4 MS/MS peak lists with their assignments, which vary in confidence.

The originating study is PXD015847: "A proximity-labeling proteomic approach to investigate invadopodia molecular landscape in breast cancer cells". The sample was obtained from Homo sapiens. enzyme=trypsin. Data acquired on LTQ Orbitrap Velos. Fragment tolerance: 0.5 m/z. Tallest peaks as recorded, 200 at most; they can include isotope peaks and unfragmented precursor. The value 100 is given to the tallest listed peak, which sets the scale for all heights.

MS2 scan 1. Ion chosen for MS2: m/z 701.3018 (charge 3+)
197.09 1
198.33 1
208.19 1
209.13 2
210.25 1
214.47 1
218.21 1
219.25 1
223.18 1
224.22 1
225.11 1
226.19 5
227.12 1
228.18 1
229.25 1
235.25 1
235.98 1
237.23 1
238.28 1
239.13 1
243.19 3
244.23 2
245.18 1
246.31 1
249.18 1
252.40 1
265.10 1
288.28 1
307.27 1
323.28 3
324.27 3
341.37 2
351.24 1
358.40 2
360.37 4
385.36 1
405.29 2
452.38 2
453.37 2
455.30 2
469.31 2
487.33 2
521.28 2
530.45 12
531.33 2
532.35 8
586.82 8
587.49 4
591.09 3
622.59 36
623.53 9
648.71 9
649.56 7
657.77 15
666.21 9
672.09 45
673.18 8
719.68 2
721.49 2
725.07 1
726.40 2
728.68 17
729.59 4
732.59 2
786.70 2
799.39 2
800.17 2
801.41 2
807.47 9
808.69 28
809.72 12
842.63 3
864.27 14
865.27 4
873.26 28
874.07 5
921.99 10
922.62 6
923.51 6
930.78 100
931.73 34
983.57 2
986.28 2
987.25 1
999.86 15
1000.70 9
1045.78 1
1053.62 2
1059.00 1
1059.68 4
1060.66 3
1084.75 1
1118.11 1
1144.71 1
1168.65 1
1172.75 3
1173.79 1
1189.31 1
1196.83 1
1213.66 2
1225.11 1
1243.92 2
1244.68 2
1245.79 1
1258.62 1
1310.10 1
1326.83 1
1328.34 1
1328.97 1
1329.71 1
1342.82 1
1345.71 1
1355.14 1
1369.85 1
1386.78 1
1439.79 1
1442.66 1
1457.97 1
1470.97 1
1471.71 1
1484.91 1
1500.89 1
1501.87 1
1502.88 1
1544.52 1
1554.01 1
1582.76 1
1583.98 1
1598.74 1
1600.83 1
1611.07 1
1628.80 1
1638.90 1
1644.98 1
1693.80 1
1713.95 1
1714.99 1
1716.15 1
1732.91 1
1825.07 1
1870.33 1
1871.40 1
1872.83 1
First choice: NQDEC[+57.0215]IVALHDC[+57.0215]N[+0.9840]GDVNK - 95%
Ion assignments:
* 360.37 = y3 +VNK
* 532.35 = y5 +GD
* 807.47 = y7 +C[+57.0215]N[+0.9840]
* 922.62 = y8 +D
* 1059.68 = y9 +H
* 530.45 = y9++
* 1172.75 = y10 +L
* 586.82 = y10++
* 622.59 = y11++ +A
* 672.09 = y12++ +V
* 808.69 = y14++ +C[+57.0215]I
* 873.26 = y15++ +E
* 930.78 = y16++ +D
* 243.19 = b2 +NQ
* 591.09 = b10++
* 648.71 = b11++ +D
* 864.27 = y15-H2O++
* 226.19 = b2-NH3
* 842.63 = b7-NH3
* 657.77 = y17-H2O+++ or y17-NH3+++
* 728.68 = y13++ or b12++
* 1060.66 = y9 13C
* 1173.79 = y10 13C

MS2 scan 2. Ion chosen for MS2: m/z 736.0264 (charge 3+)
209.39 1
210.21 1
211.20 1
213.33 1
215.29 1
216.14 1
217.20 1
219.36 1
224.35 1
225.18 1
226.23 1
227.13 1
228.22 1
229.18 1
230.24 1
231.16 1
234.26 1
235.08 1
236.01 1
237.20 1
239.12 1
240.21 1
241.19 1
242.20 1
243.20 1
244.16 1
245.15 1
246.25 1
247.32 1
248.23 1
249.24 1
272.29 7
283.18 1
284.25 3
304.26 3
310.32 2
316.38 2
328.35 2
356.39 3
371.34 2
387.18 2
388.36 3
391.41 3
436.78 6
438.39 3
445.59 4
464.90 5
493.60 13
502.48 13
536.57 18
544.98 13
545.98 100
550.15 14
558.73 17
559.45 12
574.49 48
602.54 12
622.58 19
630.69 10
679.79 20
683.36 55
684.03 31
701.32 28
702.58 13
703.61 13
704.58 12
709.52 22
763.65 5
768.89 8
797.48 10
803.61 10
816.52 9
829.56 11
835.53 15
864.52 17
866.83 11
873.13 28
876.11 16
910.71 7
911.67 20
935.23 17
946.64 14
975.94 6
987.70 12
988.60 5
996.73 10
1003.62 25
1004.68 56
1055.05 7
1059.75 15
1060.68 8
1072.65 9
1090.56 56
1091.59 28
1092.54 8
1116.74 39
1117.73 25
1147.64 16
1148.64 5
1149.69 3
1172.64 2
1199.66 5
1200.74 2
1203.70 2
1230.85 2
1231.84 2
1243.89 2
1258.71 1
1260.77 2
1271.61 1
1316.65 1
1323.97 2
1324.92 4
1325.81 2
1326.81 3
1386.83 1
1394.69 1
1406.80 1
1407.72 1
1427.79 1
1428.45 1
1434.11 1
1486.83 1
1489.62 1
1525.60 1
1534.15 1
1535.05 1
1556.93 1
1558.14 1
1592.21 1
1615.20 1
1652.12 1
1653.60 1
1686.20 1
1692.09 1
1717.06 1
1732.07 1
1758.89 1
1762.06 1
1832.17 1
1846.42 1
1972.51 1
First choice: unassigned

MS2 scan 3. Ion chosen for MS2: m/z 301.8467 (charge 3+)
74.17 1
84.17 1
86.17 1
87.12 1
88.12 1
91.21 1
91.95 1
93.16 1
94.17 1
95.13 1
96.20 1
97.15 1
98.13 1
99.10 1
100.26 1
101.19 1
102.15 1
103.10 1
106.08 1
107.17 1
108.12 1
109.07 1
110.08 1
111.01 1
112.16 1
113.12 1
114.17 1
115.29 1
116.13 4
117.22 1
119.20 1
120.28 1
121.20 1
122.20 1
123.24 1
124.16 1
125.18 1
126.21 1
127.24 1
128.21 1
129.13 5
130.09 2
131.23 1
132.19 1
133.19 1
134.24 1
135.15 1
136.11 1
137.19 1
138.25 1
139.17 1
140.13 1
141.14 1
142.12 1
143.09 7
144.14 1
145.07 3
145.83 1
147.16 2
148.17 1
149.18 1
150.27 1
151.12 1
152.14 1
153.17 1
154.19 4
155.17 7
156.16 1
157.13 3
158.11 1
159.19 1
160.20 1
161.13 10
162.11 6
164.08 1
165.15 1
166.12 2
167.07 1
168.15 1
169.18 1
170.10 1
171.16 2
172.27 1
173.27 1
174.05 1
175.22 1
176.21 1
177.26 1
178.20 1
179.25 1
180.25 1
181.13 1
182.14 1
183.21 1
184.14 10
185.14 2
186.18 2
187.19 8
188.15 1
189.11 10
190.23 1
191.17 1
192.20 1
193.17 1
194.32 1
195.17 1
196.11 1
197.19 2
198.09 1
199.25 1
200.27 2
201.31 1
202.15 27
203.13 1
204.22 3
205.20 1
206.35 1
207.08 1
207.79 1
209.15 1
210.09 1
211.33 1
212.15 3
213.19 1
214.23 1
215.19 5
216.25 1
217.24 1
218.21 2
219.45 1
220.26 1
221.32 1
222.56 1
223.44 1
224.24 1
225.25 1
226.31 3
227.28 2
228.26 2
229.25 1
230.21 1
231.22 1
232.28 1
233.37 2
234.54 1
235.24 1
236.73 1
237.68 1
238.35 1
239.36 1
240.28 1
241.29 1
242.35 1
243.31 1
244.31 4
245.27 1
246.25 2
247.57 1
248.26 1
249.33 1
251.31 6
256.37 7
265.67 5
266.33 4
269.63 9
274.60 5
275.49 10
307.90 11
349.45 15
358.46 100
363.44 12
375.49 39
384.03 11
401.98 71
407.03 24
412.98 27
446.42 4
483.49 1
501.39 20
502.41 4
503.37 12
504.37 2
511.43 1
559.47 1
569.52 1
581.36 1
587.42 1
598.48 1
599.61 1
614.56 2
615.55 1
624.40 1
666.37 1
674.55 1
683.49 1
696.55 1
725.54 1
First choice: TSTLTRPK - 99%
Ion assignments:
* 501.39 = y4
* 251.31 = y4++
* 614.56 = y5 +L
* 307.90 = y5++
* 358.46 = y6++ +T
* 401.98 = y7++ +S
* 189.11 = b2 +TS
* 202.15 = b4++ +TL
* 129.13 = y1-H2O
* 349.45 = y6-H2O++
* 171.16 = b2-H2O
* 161.13 = a2
* 502.41 = y4 13C
* 615.55 = y5 13C

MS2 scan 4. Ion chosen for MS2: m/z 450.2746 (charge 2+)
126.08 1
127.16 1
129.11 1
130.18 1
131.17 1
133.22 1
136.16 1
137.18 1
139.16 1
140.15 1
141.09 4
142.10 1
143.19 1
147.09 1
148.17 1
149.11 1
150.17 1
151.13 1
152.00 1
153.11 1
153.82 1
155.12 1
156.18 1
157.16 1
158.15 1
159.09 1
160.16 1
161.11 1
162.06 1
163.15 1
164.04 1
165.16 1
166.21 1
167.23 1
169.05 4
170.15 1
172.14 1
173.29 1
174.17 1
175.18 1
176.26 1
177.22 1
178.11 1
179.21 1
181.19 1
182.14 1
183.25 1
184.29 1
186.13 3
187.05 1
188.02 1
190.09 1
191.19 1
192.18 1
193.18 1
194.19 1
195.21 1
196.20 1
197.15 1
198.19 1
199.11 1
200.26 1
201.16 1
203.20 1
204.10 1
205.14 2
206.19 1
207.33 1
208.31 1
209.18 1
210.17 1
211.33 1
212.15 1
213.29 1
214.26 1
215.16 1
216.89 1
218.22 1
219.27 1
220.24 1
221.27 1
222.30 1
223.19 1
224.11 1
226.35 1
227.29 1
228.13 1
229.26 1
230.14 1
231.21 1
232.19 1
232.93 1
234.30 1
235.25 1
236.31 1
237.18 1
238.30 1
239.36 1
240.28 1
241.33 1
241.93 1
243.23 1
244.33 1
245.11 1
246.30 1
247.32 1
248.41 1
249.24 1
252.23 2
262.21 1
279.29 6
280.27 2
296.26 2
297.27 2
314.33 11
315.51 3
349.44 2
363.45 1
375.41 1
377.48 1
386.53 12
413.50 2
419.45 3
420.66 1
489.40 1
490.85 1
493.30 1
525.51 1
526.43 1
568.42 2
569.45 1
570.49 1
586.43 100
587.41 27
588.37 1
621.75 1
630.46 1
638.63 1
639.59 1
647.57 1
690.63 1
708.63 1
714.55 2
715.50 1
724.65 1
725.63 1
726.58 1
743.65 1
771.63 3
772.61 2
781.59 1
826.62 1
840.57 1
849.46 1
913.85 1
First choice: [+57.0215]-KKPNLSR - 45%; alternatively K[+57.0215]KPNLSR - 25%; alternatively KK[+57.0215]PNLSR - 5%; alternatively something else - 25%
Ion assignments (first sequence):
* 586.43 = y5
* 186.13 = b1 +[+57.0215]-K
* 314.33 = b2 +K
* 297.27 = b2-NH3
* 587.41 = y5 13C